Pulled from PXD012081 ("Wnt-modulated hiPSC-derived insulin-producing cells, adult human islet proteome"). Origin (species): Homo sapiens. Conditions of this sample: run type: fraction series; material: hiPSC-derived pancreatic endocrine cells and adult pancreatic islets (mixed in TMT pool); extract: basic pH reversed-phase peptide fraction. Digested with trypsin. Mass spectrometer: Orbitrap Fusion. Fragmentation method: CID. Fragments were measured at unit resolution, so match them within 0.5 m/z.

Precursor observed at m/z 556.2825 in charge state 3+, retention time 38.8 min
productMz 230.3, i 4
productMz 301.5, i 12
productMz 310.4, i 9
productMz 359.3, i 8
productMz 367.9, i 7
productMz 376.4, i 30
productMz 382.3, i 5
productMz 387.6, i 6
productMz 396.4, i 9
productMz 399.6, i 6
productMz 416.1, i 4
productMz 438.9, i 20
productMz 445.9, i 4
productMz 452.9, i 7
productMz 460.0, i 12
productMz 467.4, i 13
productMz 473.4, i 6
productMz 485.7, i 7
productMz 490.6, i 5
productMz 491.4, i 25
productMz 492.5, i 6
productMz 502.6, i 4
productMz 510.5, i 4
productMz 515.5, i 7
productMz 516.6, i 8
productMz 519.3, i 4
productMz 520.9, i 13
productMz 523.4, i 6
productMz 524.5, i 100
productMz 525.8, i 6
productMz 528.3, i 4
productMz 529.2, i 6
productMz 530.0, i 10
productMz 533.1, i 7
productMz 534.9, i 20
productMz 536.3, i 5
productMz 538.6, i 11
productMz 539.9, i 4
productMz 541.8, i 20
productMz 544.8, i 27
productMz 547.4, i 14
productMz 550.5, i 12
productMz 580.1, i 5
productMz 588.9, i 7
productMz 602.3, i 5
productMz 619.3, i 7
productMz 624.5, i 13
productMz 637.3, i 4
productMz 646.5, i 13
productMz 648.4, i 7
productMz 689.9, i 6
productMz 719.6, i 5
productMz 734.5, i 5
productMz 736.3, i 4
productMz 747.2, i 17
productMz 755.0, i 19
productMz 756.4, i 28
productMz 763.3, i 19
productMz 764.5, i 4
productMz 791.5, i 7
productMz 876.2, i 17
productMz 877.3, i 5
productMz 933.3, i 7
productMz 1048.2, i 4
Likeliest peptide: [TMT6plex]-AM[Oxidation]AEDLGDQDK[TMT6plex]
Conf.: confident
Mods: a TMT 6/10/11-plex tag on the N-terminus, oxidation on M2 and a TMT 6/10/11-plex tag on K11
Calculated mass: 1665.8285 Da
Intensity explained: 48%
Bond coverage: 9 of 10
Source protein: RNA polymerase-associated protein RTF1 homolog (RTF1, Q92541)
Position in protein: 521-531
Neutral mass: 1665.826 Da
Stretches of unproven order: M2-A3
Assigned peaks: b1 (301.5) | y3²⁺ (310.4) | y1-NH3 (359.3) | y1 (376.4) | b5²⁺ (382.3) | y5²⁺ (396.4) | b6²⁺ (438.9) | y6²⁺ (452.9) | b7²⁺ (467.4) | y2-H2O (473.4) | y2 (491.4) | y2 iso1 (492.5) | y7²⁺ (510.5) | b3 (519.3) | b8²⁺ (524.5) | precursor-H2O³⁺ (550.5) | b9²⁺ (588.9) | y3 (619.3) | b10²⁺ (646.5) | b4 (648.4) | y4 (734.5) | b5 (763.3) | y5 (791.5)